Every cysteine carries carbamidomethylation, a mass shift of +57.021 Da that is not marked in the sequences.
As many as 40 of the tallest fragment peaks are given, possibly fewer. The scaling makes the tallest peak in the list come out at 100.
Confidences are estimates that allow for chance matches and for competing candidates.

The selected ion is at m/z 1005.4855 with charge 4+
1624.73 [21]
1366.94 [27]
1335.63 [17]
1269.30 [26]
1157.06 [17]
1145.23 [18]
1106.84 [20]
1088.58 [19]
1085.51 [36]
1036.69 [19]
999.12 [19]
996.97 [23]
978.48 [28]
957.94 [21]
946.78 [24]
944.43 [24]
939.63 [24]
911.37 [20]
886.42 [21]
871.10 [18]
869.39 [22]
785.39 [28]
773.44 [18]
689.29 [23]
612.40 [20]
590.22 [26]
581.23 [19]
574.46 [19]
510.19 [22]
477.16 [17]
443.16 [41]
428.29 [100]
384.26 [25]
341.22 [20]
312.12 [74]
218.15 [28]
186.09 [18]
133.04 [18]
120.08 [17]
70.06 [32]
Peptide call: (fo)-DAPMFVVGVNEH(ox)EYKPELNVVSNASCTTNCLAPLAK
Match confidence: 20%
Competing matches: (fo)-DAPMFVVGVNEHEYKP(ox)ELNVVSNASCTTNCLAPLAK - 15%
The fragments leave the site open.
Interpreted peaks under the best match:
218.15: y2+
428.29: y4+
612.40: y6+
1088.58: y10+
1335.63: y12+
312.12: b3+
443.16: b4+
590.22: b5+
689.29: b6+
1157.06: b20++
70.06: immonium P
120.08: immonium F

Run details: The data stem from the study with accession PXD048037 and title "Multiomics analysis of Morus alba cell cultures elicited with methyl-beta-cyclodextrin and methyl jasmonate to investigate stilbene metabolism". The specimen is from Morus alba. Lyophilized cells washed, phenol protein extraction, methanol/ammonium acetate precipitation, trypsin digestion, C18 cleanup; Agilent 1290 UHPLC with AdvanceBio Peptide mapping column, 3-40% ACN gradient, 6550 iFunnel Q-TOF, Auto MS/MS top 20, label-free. Enzymatic digestion was performed using trypsin. Measured on 6550 iFunnel Q-TOF LC/MS (CID).